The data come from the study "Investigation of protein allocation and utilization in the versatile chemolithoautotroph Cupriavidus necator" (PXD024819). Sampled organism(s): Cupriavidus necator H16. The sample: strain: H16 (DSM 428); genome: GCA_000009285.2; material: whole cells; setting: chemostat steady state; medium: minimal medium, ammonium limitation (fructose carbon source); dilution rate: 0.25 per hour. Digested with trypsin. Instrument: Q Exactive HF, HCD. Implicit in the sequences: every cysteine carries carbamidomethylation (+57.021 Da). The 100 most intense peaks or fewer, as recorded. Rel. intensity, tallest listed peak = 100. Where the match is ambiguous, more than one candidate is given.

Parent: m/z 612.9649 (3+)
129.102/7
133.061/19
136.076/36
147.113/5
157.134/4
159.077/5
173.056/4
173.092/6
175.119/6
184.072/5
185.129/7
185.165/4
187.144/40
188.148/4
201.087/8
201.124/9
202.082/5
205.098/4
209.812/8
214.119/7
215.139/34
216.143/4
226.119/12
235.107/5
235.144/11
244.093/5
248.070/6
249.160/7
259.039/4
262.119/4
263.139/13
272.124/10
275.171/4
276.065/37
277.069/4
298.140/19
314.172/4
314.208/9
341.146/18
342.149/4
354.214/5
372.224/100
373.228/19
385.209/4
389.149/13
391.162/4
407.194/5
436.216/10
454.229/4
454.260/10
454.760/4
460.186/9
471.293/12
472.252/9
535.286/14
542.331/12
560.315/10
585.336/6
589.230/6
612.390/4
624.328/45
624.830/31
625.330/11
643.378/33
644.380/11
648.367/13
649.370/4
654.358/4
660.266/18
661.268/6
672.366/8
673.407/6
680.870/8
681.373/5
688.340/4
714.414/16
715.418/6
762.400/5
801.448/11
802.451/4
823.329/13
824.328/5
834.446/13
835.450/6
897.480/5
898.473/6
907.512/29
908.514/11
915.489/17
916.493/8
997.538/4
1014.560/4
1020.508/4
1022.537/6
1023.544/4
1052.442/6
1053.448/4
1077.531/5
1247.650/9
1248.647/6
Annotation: 372.224 y4; 276.065 b2; 136.076 immonium Y; 643.378 y7; 373.228 y4 M+1; 660.266 b6; 915.489 y10; 714.414 y8; 263.139 YV internal; 389.149 b3; 823.329 b7; 542.331 y6; 471.293 y5; 226.119 PGA internal; 235.144 YV-28 internal; 644.380 y7 M+1; 801.448 y9; 272.124 AEA internal; 460.186 b4; 201.124 y2-17; 201.087 AE internal; 916.493 y10 M+1; 214.119 VN internal; 129.102 y1-18; 185.129 LA internal; 248.070 a2; 173.092 AT internal; 715.418 y8 M+1; 661.268 b6 M+1; 589.230 b5; 897.480 y10-18; 202.082 NS internal; 147.113 y1; 235.107 AY internal; 184.072 NS-18 internal; 824.328 b7 M+1; 159.077 SA internal; 354.214 y4-18; 275.171 y3; 277.069 b2 M+1; 1014.560 y11; 802.451 y9 M+1; 314.172 LAE internal; 997.538 y11-17; 157.134 LA-28 internal; 385.209 LAEA internal
Rank 1: DCLAEAYVNSATAVPGAK, 99%
Formula: C78H125N21O28S
Calculated mass: 1835.8724 Da
Error: +0.3 ppm
Cleavages seen: 15 of 17
Neutral mass: 1835.873 Da
Order not shown by the fragments: D1-C2, G16-A17
Looks chimeric with: TLVYLPQDPHIGISQR/3 at m/z 613.00, with 175.119 y1; 215.139 b2; 314.208 b3; 560.315 y5; 907.512 y8; 1022.537 y9; 1247.650 y11